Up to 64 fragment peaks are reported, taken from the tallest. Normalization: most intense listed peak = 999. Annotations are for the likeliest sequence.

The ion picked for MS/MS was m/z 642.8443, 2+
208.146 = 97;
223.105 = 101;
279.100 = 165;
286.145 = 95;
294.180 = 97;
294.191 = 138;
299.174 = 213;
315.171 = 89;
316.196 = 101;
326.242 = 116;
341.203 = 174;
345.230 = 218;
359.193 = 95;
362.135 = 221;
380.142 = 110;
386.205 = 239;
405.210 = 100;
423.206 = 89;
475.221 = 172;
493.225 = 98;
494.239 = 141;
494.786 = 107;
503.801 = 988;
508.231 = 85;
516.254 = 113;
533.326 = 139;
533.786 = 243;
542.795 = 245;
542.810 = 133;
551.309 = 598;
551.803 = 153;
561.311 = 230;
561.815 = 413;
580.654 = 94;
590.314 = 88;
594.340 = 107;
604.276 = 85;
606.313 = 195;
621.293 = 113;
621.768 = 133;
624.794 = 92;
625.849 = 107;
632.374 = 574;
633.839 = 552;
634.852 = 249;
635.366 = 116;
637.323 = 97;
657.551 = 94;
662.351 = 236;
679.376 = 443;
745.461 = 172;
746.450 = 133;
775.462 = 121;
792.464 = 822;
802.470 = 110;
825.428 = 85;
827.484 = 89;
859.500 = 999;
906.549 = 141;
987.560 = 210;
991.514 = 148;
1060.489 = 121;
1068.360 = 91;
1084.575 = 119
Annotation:
294.180  y2 +FK
551.309  y4 +KE
679.376  y5 +Q
792.464  y6 +I
503.801  y8^2 +TL
561.311  y9^2 +D
279.100  b2 +YD
380.142  b3 +T
493.225  b4 +L
606.313  b5 +I
991.514  b8 +QKE
405.210  y3-H2O
662.351  y5-NH3
494.786  y8-H2O^2
362.135  b3-H2O
475.221  b4-H2O
633.839  precursor-H2O^2
386.205  int QKE
Best candidate: YDTLIQKEFK
Match confidence: high, 99%
Close rivals: none close
Mods: none
Molecular formula: C60H93N13O18
From protein: Protein S100-A9 (S100A9, P28783)
Protein positions: 29-38
Specificity: one end was not made by the enzyme

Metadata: The sample comes from Bos taurus. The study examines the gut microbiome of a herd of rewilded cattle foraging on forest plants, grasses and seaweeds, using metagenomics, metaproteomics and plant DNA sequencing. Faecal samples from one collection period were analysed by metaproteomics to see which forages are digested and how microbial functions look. Recorded for this sample: material: feces; setting: rewilded free-ranging herd, forest and coastal foraging; extract: microbial cell protein, in-gel tryptic digest. Protease for the digest: trypsin. The instrument used was timsTOF Pro.